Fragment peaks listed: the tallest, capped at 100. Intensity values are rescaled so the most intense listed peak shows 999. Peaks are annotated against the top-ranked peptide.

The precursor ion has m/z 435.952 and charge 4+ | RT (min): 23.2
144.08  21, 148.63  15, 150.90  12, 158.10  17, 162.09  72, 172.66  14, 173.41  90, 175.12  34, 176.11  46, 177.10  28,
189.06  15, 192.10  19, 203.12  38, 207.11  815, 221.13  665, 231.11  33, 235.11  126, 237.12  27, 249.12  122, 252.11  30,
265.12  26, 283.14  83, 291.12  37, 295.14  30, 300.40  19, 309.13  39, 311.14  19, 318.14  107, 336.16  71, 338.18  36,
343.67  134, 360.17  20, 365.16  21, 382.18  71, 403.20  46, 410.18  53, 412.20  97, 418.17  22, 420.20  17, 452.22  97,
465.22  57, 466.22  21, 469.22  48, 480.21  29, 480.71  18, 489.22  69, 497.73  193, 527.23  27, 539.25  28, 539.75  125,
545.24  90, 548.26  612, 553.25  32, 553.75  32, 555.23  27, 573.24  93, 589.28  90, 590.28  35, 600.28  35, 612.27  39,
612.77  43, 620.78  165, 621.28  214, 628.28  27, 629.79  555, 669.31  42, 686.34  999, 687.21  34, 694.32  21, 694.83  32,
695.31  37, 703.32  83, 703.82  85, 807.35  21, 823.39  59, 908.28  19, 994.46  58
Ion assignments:
ion	m/z
y1	175.12
y2	338.18
y3	452.22
y4	589.28
y4^2+	295.14
y5	686.34
y5^2+	343.67
y6	823.39
y6^2+	412.20
y7^2+	469.22
y8	994.46
y8^2+	497.73
y9^2+	548.26
y10^2+	629.79
y10^3+	420.20
y11^2+	703.32
b2	235.11
b3	336.16
y5-NH3	669.31
y8-NH3^2+	489.22
y9-H2O^2+	539.25
y9-NH3^2+	539.75
y10-H2O^2+	620.78
y10-NH3^2+	621.28
y11-H2O^2+	694.32
b3-H2O	318.14
b4-H2O	465.22
b5-H2O	628.28
a2	207.11
int(FT-CO)	221.13
int(FT-H2O)	231.11
int(YT-CO)	237.12
int(FT)	249.12
int(NH)	252.11
int(YT)	265.12
int(FY-CO)	283.14
int(GNH)	309.13
int(FY)	311.14
int(TGNH)	410.18
y11-H2O^2+ iso1	694.83
y11^2+ iso1	703.82
Possible identities:
1) SFTFYTGNHPHNYR	0.99
Modified residues: none; Chemical formula: C80H105N23O22; Bond coverage: 12 of 13; From protein: Uncharacterized protein (FEAC_24950, A0A0D8FU75); Residues: 180-193; Species: Ferrimicrobium acidiphilum; Observed mass: 1739.779 Da; Peptide ends: one end was not made by the enzyme; Order not shown by the fragments: S1-F2

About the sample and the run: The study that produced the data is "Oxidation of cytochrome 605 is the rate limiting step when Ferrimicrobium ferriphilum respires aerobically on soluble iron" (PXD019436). Species of origin: Ferrimicrobium acidiphilum DSM 19497. The sample: strain: DSM 19497; material: cells. The digestion used trypsin. The peptide ions were fragmented by HCD; the mass spectrometer was Orbitrap Fusion.